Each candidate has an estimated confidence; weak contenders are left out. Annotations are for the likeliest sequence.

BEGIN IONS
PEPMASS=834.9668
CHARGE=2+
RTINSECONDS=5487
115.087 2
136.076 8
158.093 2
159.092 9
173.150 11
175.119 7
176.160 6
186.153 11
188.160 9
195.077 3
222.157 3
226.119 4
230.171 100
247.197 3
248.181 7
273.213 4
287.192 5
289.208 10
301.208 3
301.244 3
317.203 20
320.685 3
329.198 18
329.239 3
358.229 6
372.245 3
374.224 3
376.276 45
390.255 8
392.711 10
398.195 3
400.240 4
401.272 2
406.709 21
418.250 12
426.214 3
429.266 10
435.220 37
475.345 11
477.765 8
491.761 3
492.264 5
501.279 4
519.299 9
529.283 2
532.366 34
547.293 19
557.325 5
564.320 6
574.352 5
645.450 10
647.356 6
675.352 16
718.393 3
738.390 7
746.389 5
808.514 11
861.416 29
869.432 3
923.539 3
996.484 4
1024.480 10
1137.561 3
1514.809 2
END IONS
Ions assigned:
230.17 tag ion
376.28 y1
532.37 y3
861.42 b6
317.20 b1
547.29 b3
675.35 b4
418.25 b2
808.51 y5
475.35 y2
1024.48 b7
289.21 a1
645.45 y4
519.30 a3
136.08 imm. Y
390.26 a2
647.36 a4
746.39 b5
996.48 a7
400.24 b2-H2O
923.54 y6
1137.56 b8
718.39 a5
529.28 b3-H2O
Best match: [TMT6plex]-STEQADYIGVK[TMT6plex] - 99%
PTMs: a TMT 6/10/11-plex tag on the N-terminus and a TMT 6/10/11-plex tag on K11 | Calculated monoisotopic mass: 1667.9136 Da | Precursor mass error: +3.3 ppm | Share of listed intensity explained: 59% | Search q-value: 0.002 | Neutral mass: 1667.919 Da | Cleavage: one end was not made by the enzyme

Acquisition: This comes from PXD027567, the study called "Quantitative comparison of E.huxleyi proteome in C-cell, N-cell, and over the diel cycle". Sample source (organism): Emiliania huxleyi. The enzyme used for digestion was trypsin. Setup: Q Exactive HF, HCD.